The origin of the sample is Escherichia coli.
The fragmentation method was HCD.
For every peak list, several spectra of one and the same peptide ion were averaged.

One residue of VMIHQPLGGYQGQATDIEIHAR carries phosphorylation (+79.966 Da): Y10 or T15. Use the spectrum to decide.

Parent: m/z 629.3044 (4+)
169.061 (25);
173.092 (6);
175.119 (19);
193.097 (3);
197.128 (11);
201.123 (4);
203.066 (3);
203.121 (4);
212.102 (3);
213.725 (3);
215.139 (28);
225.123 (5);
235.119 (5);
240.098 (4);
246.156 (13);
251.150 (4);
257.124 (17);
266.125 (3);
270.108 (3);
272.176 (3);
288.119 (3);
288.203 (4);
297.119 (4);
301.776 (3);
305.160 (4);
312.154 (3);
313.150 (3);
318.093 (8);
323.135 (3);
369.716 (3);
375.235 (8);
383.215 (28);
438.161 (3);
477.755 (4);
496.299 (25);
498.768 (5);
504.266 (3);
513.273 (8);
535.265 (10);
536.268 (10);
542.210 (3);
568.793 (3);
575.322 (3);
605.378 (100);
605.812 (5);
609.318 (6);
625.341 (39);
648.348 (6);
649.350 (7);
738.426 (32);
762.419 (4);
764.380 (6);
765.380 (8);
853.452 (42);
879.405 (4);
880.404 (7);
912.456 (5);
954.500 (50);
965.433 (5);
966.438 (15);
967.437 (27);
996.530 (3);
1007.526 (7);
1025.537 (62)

Y10 carries the modification: VMIHQPLGGY[Phospho]QGQATDIEIHAR. The modification must be on Y10, not on T15, to fit y9++ at 513.273, y8 at 954.500 and y9 at 1025.537.

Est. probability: 0.99
Peak identities: 175.119 y1, 246.156 y2, 383.215 y3, 496.299 y4, 625.341 y5, 738.426 y6, 369.716 y6++, 853.452 y7, 954.500 y8, 477.755 y8++, 1025.537 y9, 513.273 y9++, 605.812 y11++, 609.318 b5, 305.160 b5++, 1007.526 y9-H2O, 504.266 y9-H2O++, 568.793 y10-NH3++, 203.121 a2, 173.092 int AT, 251.150 int IH, 257.124 int GQA, 266.125 int HQ, 270.108 int ATD-H2O, 288.119 int ATD